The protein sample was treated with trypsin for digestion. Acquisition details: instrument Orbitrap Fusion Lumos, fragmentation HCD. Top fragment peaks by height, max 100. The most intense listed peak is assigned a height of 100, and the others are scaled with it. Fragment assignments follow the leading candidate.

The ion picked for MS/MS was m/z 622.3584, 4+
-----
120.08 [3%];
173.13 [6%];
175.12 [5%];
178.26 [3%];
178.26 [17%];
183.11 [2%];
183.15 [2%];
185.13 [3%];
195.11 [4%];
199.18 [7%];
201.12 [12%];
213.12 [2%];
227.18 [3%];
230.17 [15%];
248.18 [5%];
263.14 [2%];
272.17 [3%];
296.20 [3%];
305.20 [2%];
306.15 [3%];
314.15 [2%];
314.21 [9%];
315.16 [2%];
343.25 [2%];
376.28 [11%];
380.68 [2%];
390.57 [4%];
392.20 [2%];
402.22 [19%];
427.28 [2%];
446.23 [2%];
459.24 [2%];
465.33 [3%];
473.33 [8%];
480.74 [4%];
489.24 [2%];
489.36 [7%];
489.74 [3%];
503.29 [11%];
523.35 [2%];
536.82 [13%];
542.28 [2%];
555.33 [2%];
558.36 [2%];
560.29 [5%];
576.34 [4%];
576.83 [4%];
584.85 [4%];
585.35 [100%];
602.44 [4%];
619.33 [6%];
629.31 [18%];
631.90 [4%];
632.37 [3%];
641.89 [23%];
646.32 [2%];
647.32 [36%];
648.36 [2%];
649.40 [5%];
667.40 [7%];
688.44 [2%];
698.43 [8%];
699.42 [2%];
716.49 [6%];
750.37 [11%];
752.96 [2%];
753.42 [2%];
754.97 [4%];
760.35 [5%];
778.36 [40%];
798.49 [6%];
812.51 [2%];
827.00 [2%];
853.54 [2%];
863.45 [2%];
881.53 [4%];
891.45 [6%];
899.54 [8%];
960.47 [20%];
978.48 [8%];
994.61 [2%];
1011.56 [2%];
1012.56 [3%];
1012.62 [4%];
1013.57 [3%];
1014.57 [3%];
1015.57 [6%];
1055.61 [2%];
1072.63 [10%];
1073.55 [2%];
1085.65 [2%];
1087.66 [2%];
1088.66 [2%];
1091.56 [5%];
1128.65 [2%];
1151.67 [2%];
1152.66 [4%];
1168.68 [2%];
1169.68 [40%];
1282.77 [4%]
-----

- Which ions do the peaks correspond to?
  175.12 y1 +R, 503.29 y4 +QIS, 1072.63 y7 +PK[TMT6plex]D, 536.82 y7²⁺, 1169.68 y8 +P, 585.35 y8²⁺, 390.57 y8³⁺, 1282.77 y9 +I, 641.89 y9²⁺, 698.43 y10²⁺ +I, 754.97 y11²⁺ +L, 798.49 y12²⁺ +S, 402.22 b2 +[TMT6plex]-GN[Deamidated], 459.24 b3 +G, 560.29 b4 +T, 647.32 b5 +S, 778.36 b6 +M, 891.45 b7 +I, 978.48 b8 +S, 1091.56 b9 +L, 1055.61 y7-NH3, 1151.67 y8-H2O, 1152.66 y8-NH3, 576.34 y8-H2O²⁺, 576.83 y8-NH3²⁺, 542.28 b4-H2O, 629.31 b5-H2O, 760.35 b6-H2O, 960.47 b8-H2O, 1073.55 b9-H2O, 619.33 a5, 750.37 a6, 863.45 a7, 173.13 internal IS-CO, 183.11 internal IS-H2O, 195.11 internal PP, 199.18 internal LI-CO, 201.12 internal IS, 227.18 internal LI, 296.20 internal ISL-H2O, 314.21 internal ISL, 667.40 internal PPK[TMT6plex]D, 230.17 whole tag

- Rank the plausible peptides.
  [TMT6plex]-GN[Deamidated]GTSMISLIIPPK[TMT6plex]DQISR
Confidence in the match: firm, 98%
Next best: none

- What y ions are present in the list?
  y1, y4, y7, y8, y9, y10, y11 and y12.

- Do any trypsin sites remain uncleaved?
  Yes, 1; the enzyme did not cut after K14.